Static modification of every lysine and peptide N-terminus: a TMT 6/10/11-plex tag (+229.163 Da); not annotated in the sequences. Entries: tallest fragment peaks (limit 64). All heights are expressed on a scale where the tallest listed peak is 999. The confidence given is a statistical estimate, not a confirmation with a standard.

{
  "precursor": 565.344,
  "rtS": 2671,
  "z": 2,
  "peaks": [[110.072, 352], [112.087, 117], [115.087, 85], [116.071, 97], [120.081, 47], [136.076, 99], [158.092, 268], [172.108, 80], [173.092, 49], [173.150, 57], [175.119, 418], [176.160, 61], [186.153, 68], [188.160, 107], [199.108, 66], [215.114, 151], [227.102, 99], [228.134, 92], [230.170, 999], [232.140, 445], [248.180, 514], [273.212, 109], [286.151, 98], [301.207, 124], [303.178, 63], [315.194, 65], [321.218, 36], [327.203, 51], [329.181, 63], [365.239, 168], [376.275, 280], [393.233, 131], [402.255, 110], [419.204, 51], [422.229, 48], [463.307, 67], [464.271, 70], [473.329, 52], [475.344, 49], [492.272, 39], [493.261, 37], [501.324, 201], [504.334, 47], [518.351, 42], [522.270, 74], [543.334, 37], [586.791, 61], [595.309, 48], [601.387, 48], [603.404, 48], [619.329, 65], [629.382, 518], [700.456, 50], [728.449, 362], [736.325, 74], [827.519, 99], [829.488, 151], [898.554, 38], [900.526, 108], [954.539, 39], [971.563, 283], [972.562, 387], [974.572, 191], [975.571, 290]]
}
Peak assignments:
175.119: y1
232.140: y2
303.178: y3
829.488: y8
301.207: b1
402.255: b2
501.324: b3
629.382: b4
728.449: b5
827.519: b6
898.554: b7
158.092: y1-NH3
215.114: y2-NH3
286.151: y3-NH3
273.212: a1
473.329: a3
601.387: a4
700.456: a5
228.134: internal-VAG
327.203: internal-VQV
329.181: internal-TVQ
112.087: Imm-R-NH3
230.170: cleaved tag
Potential peptides:
- ATVQVVAGR (very strong)
PTMs: only the fixed ones
Calculated monoisotopic mass: 1128.6818 Da
Share of listed intensity explained: 50%

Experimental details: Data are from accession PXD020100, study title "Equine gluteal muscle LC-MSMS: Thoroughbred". In terms of species, the sample is from Equus caballus. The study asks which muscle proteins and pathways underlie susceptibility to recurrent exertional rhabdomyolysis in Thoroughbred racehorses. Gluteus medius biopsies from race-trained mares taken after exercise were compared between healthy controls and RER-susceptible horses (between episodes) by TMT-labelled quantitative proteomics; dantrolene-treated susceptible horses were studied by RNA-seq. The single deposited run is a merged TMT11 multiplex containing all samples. Sample conditions: strain: Thoroughbred; material: gluteus medius muscle; mixed groups: 5 RER-susceptible and 5 control horses in one TMT11 multiplex. Proteins were cut into peptides with trypsin. Acquired on Q Exactive HF.